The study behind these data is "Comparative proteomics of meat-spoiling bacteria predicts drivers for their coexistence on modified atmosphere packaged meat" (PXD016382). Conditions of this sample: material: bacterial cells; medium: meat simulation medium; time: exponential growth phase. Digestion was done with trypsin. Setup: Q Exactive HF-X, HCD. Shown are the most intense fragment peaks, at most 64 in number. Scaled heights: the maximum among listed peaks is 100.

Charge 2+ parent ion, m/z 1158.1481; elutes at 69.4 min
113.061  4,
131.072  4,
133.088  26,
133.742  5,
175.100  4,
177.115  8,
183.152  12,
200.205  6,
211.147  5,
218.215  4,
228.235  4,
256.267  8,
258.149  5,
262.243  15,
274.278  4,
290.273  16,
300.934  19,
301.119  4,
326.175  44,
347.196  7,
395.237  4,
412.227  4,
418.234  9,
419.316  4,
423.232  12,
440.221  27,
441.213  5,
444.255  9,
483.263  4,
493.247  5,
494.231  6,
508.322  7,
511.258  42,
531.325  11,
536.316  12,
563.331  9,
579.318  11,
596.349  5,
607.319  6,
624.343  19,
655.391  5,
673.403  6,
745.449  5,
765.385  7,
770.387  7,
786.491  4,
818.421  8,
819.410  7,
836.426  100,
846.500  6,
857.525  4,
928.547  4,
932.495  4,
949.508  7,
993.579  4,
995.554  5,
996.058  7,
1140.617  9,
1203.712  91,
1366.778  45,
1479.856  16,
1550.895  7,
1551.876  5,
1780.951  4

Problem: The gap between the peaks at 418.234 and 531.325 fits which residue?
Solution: For a gap of 113.091, the match is leucine or isoleucine (L/I), with residue mass 113.084.

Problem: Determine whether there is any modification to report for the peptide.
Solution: Yes. The peptide carries the following: cyclisation to pyroglutamate on the N-terminus.

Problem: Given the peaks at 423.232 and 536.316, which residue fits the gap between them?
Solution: A residue mass of 113.084, that of leucine or isoleucine (L/I), matches the observed gap of 113.084.

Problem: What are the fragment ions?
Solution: 347.196: y3 +AEK, 418.234: y4 +A, 531.325: y5 +L, 745.449: y7 +TI, 846.500: y8 +T, 993.579: y9 +F, 1203.712: y11 +PI, 1366.778: y12 +Y, 1479.856: y13 +L, 1550.895: y14 +A, 995.554: y18^2+, 326.175: b3 +(-17.03)-QTL, 423.232: b4 +P, 536.316: b5 +L, 765.385: b7 +DN, 836.426: b8 +A, 949.508: b9 +L, 258.149: y2-H2O, 818.421: b8-H2O, 819.410: b8-NH3, 932.495: b9-NH3, 508.322: a5, 183.152: int LP-CO, 211.147: int LP, 301.119: int DNA, 440.221: int PLDN, 511.258: int PLDNA, 624.343: int PLDNAL, 673.403: int PIFTTI, 996.058: y18^2+ M+1

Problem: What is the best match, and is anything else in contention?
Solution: (-17.03)-QTLPLDNALYPIFTTILAAEK
Estimated probability: 99%

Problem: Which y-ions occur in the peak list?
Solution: y3, y4, y5, y7, y8, y9, y11, y12, y13, y14 and y18.

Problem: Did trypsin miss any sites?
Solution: None.

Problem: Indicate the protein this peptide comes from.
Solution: Uncharacterized protein (BTBSAS_40023, A0A1D2LM33, Brochothrix thermosphacta), residues 73 to 93.